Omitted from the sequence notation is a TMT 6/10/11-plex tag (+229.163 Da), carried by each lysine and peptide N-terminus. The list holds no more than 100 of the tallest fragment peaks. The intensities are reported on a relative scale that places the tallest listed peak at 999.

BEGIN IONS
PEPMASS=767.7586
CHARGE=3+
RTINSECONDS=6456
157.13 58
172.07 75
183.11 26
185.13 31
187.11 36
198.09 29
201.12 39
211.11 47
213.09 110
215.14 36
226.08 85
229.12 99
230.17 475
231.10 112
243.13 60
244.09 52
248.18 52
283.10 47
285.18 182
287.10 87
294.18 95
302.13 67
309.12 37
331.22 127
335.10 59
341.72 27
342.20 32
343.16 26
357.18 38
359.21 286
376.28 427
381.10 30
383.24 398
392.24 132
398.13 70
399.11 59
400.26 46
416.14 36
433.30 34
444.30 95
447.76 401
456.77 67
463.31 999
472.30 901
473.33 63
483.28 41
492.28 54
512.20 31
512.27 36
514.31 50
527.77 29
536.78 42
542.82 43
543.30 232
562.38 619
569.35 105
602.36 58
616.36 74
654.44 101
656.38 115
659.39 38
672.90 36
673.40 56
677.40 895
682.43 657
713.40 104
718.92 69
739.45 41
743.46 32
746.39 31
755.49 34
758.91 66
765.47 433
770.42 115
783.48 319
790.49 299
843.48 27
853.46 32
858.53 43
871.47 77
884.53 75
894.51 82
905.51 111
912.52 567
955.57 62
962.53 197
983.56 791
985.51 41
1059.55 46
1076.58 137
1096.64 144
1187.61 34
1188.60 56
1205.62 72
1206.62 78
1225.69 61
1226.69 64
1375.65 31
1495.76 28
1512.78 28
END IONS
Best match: ELPLTEAIENGDIDVSK, probability 0.99
PTMs: only the fixed ones; Formula: C95[13C]8H171N21[15N]2O35; Matched intensity: 74%; Bonds covered: 16 of 16; Taxon: Drosophila melanogaster
Annotated peaks: 157.13 (internal AI-CO), 172.07 (internal NG), 185.13 (internal AI), 187.11 (internal VS), 201.12 (internal DI-CO), 213.09 (internal TE-H2O), 215.14 (internal LT), 226.08 (internal EN-H2O), 229.12 (internal DI), 230.17 (intact tag), 231.10 (internal TE), 243.13 (internal IE), 244.09 (internal EN), 287.10 (internal NGD), 302.13 (internal TEA), 331.22 (a(1)), 357.18 (internal IEN), 359.21 (b(1)), 376.28 (y(1)), 416.14 (internal ENGD), 444.30 (a(2)), 463.31 (y(2)), 472.30 (b(2)), 512.27 (internal PLTEA), 562.38 (y(3)), 569.35 (b(3)), 654.44 (a(4)), 659.39 (y(4)-H2O), 677.40 (y(4)), 682.43 (b(4)), 755.49 (a(5)), 765.47 (b(5)-H2O), 783.48 (b(5)), 790.49 (y(5)), 884.53 (a(6)), 894.51 (b(6)-H2O), 905.51 (y(6)), 912.52 (b(6)), 955.57 (a(7)), 962.53 (y(7)), 983.56 (b(7)), 1059.55 (y(8)-NH3), 1076.58 (y(8)), 1096.64 (b(8)), 1187.61 (y(9)-H2O), 1188.60 (y(9)-NH3), 1205.62 (y(9)), 1206.62 (y(9) M+1), 1225.69 (b(9)), 1226.69 (b(9) M+1)

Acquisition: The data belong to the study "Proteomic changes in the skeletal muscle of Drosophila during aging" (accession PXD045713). This sample is of Drosophila melanogaster origin. Sample conditions: run type: fraction series; strain: w1118; material: thorax (skeletal muscle), male; mixed conditions: age 1 week and 8 weeks; fraction: 7. The digesting enzyme was trypsin. The mass spectrometer used was Orbitrap Fusion, with HCD as the fragmentation method.